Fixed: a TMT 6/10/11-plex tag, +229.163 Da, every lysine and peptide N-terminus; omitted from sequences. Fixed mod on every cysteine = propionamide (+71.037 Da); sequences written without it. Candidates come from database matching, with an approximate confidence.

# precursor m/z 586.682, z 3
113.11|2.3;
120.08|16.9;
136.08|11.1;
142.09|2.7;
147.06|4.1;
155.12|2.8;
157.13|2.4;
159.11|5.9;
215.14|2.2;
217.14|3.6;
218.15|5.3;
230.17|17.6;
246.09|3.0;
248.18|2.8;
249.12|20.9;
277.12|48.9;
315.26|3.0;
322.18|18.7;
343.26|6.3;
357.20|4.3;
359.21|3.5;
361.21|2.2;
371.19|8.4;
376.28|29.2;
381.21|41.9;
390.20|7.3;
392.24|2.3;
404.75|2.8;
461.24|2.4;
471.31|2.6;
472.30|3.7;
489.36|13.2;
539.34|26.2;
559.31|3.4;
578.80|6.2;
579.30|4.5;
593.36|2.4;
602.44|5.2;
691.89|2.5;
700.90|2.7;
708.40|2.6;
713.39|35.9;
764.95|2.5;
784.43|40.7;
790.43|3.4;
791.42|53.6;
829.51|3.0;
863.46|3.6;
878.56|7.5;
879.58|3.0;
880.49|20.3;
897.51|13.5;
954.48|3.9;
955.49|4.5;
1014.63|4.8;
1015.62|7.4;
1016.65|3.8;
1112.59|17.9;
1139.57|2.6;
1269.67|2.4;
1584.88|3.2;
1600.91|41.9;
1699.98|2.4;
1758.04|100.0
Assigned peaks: 376.28 (y1 +K); 489.36 (y2 +L); 602.44 (y3 +I); 878.56 (y5 +FE); 708.40 (y9(2+)); 343.26 (b1 +L); 880.49 (b5); 578.80 (b7(2+) +FE); 1269.67 (b8 +I); 691.89 (b9(2+) +L); 863.46 (b5-NH3); 1139.57 (b7-NH3); 315.26 (a1); 1758.04 (prec); 120.08 (F immonium); 230.17 (tag ion)
Potential peptides:
- LHREDFEILK - 55%
- LHREDFEIIK - 45%
These differ only by I and L, which have the same mass.
Precursor neutral mass: 1757.024 Da

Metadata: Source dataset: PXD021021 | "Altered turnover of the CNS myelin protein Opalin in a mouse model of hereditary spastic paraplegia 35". Origin (species): Mus musculus. The sample: material: brain myelin; mixed conditions: wild type and FA2H knockout at 6, 13 and 17 months. Proteins were proteolysed with trypsin. Measurements were performed with LTQ Orbitrap Velos as the instrument. Fragment m/z values are singly charged equivalents where a charge could be assigned, and as recorded otherwise.